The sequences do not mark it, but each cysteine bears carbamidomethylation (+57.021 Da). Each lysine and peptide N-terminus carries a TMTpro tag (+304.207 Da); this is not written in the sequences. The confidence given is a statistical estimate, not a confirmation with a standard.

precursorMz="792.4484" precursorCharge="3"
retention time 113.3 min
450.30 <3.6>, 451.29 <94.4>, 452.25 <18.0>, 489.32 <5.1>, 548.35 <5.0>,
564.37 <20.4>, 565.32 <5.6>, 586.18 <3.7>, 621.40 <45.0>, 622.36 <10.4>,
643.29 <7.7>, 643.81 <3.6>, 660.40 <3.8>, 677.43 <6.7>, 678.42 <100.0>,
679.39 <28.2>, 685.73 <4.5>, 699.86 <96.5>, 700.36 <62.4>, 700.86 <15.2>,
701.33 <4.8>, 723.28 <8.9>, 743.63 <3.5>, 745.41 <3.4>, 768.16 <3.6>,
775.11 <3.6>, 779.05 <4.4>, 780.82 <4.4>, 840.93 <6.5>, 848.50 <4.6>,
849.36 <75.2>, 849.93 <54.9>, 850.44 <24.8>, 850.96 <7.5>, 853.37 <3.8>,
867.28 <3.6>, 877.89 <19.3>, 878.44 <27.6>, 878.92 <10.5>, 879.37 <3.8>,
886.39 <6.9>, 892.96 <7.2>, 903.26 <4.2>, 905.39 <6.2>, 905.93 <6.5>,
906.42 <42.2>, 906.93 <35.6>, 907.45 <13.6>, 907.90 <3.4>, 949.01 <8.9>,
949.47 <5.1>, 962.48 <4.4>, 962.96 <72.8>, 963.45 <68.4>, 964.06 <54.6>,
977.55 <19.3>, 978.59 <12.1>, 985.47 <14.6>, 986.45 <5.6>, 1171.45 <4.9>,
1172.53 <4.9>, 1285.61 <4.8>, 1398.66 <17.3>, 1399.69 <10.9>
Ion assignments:
* 451.29 = y1
* 452.25 = y1 isotope
* 489.32 = y6++
* 564.37 = y2
* 565.32 = y2 isotope
* 586.18 = b8++
* 621.40 = y3
* 622.36 = y3 isotope
* 643.29 = b9++
* 660.40 = y4-H2O
* 678.42 = y4
* 679.39 = y4 isotope
* 699.86 = b10++
* 723.28 = b4
* 745.41 = y11++
* 849.36 = b12++
* 878.44 = b13++
* 886.39 = b5
* 906.42 = b14++
* 962.96 = b15++
* 977.55 = y6
* 978.59 = y6 isotope
* 985.47 = b6
* 986.45 = b6 isotope
* 1171.45 = b8
* 1285.61 = b9
* 1398.66 = b10
* 1399.69 = b10 isotope
Interpretation: AAFEYVGENIWLGGIK (very high)
Mods: only the fixed ones; Formula: C100[13C]14H173N21[15N]4O29; Monoisotopic mass: 2374.3182 Da; Bond coverage: 10 of 15; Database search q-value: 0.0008; From protein: GLIPR1 like 1 (GLIPR1L1, F7BL97); Taxon: Macaca mulatta; Order not shown by the fragments: A1-E4, G7-E8, W11-L12

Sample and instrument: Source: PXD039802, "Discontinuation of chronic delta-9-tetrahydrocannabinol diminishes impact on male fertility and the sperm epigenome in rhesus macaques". Sample species: Macaca mulatta. Recorded for this sample: run type: fraction series; material: seminal fluid; mixed conditions: pre-THC, moderate THC, heavy THC and post-discontinuation samples plus pooled reference. Digestion was done with trypsin. MS/MS acquired on Orbitrap Fusion. Fragment tolerance: 0.5 m/z.